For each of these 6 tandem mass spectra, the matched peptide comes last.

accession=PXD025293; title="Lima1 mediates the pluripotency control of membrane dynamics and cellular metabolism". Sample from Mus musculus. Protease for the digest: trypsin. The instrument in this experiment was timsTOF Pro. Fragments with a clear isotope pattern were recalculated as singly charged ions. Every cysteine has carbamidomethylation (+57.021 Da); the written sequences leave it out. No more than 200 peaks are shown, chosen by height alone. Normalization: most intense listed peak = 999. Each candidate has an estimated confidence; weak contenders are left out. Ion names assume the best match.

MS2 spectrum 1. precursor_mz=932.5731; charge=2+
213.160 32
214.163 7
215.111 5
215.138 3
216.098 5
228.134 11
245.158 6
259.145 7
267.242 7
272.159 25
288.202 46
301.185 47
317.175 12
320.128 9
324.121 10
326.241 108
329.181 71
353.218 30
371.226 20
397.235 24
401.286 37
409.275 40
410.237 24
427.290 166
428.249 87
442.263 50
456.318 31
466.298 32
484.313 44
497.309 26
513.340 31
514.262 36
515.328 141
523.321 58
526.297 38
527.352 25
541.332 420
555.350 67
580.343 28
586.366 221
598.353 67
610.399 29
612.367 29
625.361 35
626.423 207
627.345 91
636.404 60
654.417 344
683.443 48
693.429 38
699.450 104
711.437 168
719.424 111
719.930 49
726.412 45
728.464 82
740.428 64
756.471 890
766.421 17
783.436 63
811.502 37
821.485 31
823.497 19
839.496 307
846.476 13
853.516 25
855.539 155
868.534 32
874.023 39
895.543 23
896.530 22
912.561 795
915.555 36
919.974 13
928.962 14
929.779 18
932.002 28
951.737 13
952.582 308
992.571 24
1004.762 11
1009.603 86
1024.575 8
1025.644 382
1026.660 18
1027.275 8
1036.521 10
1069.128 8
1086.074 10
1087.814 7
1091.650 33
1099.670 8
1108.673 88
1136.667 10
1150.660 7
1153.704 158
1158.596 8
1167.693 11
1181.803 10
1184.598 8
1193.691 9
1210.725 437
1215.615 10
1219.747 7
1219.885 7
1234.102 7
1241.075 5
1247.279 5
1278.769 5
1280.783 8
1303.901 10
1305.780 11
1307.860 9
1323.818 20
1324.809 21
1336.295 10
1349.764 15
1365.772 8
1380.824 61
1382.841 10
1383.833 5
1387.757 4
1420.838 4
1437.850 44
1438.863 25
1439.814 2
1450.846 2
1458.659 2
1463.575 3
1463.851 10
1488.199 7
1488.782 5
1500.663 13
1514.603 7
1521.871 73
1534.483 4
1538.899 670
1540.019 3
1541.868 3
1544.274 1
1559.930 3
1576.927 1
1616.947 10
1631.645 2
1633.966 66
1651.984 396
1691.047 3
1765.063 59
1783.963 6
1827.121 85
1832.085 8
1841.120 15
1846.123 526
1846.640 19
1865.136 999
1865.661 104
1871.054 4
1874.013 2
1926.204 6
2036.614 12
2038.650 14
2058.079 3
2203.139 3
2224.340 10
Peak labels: y2 288.202 | y3 401.286 | y4 515.328 | y5 586.366 | y6 699.450 | y7 756.471 | y8 855.539 | y9 912.561 | y10 1025.644 | y11 1153.704 | y12 1210.725 | y13 1323.818 | y14 1380.824 | y15 1437.850 | y15²⁺ 719.424 | y16 1538.899 | y17 1651.984 | y18 1765.063 | b2 213.160 | b3 326.241 | b4 427.290 | b5 484.313 | b6 541.332 | b7 654.417 | b8 711.437 | b9 839.496 | b10 952.582 | b11 1009.603 | b12 1108.673 | b14 1278.769 | b16 1463.851 | b17 1576.927 | y11-NH3 1136.667 | y12-NH3 1193.691 | y16-NH3 1521.871 | y17-H2O 1633.966 | y18-H2O²⁺ 874.023 | b4-H2O 409.275 | b5-H2O 466.298 | b6-H2O 523.321 | b7-H2O 636.404 | b8-H2O 693.429 | b9-H2O 821.485 | b11-NH3 992.571 | b12-NH3 1091.650 | a5 456.318 | a6 513.340 | a7 626.423 | a8 683.443 | a9 811.502 | int(IT) 215.138 | int(TGG) 216.098 | int(NL) 228.134 | int(ITG) 272.159 | int(ITGG) 329.181 | b2 iso1 214.163 | y15²⁺ iso1 719.930 | y15 iso1 1438.863
Proposed sequence: VLITGGLGQLGVGLANLLR
Confidence: 0.99
Protein match: L-threonine 3-dehydrogenase, mitochondrial (Tdh, Q8K3F7)
Residues: 58-76

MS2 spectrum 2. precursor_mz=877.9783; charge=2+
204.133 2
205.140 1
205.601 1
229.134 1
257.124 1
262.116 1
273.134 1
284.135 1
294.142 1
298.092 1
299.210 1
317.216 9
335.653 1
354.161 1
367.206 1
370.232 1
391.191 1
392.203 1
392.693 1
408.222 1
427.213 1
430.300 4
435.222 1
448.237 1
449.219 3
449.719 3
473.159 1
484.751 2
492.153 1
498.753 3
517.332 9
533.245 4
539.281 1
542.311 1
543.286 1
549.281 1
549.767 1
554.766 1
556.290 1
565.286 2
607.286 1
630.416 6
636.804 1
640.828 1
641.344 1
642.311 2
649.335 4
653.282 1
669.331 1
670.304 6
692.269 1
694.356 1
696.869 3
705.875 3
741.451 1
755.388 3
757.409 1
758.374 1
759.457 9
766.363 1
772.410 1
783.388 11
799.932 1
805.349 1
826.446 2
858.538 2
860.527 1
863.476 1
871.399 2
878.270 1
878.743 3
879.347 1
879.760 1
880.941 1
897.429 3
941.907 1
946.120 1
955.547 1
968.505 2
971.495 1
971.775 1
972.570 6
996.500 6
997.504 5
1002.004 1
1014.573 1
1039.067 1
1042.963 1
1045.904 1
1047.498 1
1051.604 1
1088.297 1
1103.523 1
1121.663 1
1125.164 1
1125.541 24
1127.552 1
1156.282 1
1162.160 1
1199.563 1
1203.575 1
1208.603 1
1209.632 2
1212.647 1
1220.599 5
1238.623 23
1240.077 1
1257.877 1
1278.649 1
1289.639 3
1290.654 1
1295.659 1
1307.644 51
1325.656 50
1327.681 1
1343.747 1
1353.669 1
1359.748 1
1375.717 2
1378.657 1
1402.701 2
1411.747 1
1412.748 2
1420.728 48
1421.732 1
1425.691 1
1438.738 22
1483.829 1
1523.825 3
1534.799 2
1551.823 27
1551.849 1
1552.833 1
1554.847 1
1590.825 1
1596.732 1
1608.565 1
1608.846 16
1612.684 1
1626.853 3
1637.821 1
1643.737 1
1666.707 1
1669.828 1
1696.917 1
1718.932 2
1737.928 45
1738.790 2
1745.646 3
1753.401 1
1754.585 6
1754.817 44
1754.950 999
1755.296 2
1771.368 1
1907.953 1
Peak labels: y2 204.133 | y3 317.216 | y4 430.300 | y5 517.332 | y6 630.416 | y7 759.457 | y9 972.570 | y13 1483.829 | y14²⁺ 799.932 | b4 533.245 | b5 670.304 | b6 783.388 | b7 897.429 | b7²⁺ 449.219 | b8 996.500 | b8²⁺ 498.753 | b9 1125.541 | b10 1238.623 | b11 1325.656 | b12 1438.738 | b13 1551.823 | b14 1608.846 | y7-H2O 741.451 | y9-NH3 955.547 | b5-NH3 653.282 | b6-NH3 766.363 | b9-NH3²⁺ 554.766 | b11-H2O 1307.644 | b12-H2O 1420.728 | b13-NH3 1534.799 | b14-H2O 1590.825 | a5 642.311 | a6 755.388 | a8 968.505 | a13 1523.825 | precursor 1754.950 | b7²⁺ iso1 449.719 | b8 iso1 997.504 | b12-H2O iso1 1421.732 | b13 iso1 1552.833
Proposed sequence: RDFNHINVELSLLGK
Confidence: 0.99

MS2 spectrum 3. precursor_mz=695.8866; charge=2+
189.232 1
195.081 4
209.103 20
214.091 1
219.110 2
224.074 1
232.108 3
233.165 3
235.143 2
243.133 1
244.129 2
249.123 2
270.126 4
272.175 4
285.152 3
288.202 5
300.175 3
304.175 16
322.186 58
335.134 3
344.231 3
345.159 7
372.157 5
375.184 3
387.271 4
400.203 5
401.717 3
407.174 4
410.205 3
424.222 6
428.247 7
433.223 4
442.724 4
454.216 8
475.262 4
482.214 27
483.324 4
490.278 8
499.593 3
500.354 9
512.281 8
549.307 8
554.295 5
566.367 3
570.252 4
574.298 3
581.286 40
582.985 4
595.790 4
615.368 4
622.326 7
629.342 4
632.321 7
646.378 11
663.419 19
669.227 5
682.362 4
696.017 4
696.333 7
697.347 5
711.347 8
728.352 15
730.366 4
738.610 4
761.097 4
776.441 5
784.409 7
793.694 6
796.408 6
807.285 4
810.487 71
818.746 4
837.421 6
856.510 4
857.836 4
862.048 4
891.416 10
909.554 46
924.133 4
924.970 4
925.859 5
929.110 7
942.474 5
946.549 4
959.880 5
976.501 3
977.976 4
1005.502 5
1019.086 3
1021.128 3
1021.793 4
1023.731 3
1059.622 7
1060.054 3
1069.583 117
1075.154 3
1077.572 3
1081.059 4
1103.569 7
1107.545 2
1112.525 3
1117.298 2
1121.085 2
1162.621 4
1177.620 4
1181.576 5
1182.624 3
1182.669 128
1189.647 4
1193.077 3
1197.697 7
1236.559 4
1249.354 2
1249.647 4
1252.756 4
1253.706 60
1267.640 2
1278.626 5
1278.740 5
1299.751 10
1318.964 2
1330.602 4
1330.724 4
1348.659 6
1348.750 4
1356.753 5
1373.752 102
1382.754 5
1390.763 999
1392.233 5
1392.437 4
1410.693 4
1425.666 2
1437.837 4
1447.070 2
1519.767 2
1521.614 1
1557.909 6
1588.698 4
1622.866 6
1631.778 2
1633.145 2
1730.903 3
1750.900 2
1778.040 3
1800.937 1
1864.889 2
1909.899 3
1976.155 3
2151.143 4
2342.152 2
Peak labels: y2 288.202 | y3 387.271 | y4 500.354 | y5 663.419 | y6 810.487 | y7 909.554 | y8 1069.583 | y9 1182.669 | y10 1253.706 | b2 209.103 | b3 322.186 | b4 482.214 | b5 581.286 | b6 728.352 | b7 891.416 | b9 1103.569 | y4-NH3 483.324 | b3-H2O 304.175 | precursor 1390.763 | int(AIC) 345.159 | int(CVF) 407.174 | int(VFY) 410.205 | int(FYL) 424.222
Proposed sequence: HAICVFYLVLR
Confidence: 0.99

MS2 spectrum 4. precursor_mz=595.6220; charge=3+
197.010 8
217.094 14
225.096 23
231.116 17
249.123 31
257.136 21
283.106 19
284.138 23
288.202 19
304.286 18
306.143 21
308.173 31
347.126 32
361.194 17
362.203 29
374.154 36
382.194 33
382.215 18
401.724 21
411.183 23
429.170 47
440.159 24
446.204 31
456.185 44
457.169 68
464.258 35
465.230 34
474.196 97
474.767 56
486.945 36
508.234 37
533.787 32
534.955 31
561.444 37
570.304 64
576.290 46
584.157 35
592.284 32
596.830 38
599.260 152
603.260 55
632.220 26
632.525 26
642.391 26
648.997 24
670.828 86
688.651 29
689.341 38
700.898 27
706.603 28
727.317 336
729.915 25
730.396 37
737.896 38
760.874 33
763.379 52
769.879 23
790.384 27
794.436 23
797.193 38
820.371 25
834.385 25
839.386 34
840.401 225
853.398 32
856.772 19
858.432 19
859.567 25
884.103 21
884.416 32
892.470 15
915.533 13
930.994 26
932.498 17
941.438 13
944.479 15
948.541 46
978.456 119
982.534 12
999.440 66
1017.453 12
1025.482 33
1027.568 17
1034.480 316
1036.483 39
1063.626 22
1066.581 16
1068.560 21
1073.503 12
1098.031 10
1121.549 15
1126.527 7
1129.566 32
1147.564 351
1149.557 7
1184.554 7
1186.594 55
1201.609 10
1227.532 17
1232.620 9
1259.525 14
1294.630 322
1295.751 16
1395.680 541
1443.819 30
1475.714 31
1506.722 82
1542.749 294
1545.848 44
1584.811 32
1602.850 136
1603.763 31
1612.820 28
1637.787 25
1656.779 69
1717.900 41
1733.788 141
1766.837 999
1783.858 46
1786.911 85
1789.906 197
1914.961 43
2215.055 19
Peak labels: y4 599.260 | y5 727.317 | y6 840.401 | y8 1034.480 | y9 1147.564 | y10 1294.630 | y11 1395.680 | y12 1542.749 | y13 1656.779 | b10 1186.594 | y8-NH3 1017.453 | y11-H2O²⁺ 689.341 | b2-H2O 225.096 | b4-NH3 474.196 | b7-H2O 790.384 | int(FT) 249.123 | int(LGH) 308.173
Proposed sequence: QNFTFLGHIQTCYR
Confidence: 0.99
Protein match: Midasin (Mdn1, A2ANY6)
Residues: 741-754

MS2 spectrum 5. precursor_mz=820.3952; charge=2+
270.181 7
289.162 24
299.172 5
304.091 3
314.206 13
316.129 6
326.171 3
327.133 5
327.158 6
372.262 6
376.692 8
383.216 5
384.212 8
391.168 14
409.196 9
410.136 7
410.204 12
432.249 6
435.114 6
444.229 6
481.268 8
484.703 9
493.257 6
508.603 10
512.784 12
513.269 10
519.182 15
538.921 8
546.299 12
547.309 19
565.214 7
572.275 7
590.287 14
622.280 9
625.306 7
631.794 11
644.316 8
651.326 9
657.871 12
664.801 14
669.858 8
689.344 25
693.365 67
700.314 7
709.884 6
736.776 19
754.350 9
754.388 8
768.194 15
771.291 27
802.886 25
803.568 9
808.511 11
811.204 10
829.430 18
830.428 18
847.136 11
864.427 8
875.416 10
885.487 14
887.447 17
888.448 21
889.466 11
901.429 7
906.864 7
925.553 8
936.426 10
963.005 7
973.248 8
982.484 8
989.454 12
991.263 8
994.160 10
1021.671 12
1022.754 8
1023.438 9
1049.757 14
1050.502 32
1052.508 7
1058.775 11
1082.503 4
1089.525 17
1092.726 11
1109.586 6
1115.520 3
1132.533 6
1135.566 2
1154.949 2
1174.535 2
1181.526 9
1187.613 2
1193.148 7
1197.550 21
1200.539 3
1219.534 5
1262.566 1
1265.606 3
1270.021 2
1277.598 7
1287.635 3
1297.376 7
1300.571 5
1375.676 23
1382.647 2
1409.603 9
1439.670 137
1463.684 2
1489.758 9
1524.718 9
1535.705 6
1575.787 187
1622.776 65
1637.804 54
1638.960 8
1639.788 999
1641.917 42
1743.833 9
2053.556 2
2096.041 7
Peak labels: y2 289.162 | y5 546.299 | y6 693.365 | y7 830.428 | y8 887.447 | y8²⁺ 444.229 | y9 1050.502 | y10 1197.550 | y12 1439.670 | b3 314.206 | b5 590.287 | b10 1181.526 | y12-CH4SO 1375.676 | b5-H2O 572.275 | b12-CH4SO 1287.635 | precursor 1639.788
Proposed sequence: TVLEM[Oxidation]YGHFSGINR
Confidence: 0.99
Protein match: Inositol hexakisphosphate and diphosphoinositol-pentakisphosphate kinase 2 (Ppip5k2, Q6ZQB6)
Residues: 470-483

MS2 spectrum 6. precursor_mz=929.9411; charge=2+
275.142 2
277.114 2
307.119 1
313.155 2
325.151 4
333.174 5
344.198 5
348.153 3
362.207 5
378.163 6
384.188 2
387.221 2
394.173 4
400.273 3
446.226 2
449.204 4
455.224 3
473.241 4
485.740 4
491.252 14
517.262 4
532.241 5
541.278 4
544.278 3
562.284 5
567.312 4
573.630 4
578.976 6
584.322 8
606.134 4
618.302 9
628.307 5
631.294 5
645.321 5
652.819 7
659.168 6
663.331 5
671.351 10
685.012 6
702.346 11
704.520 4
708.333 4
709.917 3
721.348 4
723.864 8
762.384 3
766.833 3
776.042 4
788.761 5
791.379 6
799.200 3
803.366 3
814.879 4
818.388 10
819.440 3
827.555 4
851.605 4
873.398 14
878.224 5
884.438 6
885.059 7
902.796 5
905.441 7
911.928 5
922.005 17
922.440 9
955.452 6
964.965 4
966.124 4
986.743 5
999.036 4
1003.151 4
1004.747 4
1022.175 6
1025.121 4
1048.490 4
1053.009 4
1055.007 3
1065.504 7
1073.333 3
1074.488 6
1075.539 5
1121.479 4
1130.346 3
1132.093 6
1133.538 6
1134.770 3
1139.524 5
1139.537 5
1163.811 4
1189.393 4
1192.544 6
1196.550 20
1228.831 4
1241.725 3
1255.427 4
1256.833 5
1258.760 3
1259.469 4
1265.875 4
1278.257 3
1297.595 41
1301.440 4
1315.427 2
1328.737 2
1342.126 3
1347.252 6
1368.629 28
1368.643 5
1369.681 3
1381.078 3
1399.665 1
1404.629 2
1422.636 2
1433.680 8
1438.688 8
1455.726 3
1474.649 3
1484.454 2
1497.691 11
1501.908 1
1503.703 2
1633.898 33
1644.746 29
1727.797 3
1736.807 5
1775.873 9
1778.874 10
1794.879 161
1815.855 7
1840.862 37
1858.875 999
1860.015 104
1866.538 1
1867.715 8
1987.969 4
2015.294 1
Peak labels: y4 584.322 | y5 671.351 | y6 818.388 | y7 955.452 | y9 1139.524 | y10 1196.550 | y11 1297.595 | y12 1368.629 | y13 1497.691 | y14 1644.746 | y15²⁺ 873.398 | b3 362.207 | b4 491.252 | b5 562.284 | b6 663.331 | b13 1422.636 | y13-CH4SO 1433.680 | y15-H2O 1727.797 | b3-H2O 344.198 | b4-H2O 473.241 | b5-H2O 544.278 | b6-H2O 645.321 | b7-H2O 702.346 | b13-H2O 1404.629 | precursor 1858.875
Proposed sequence: LTFEATGPSHM[Oxidation]SFYVR
Confidence: 0.90
Protein match: Endoplasmic reticulum metallopeptidase 1 (Ermp1, Q3UVK0)
Residues: 784-799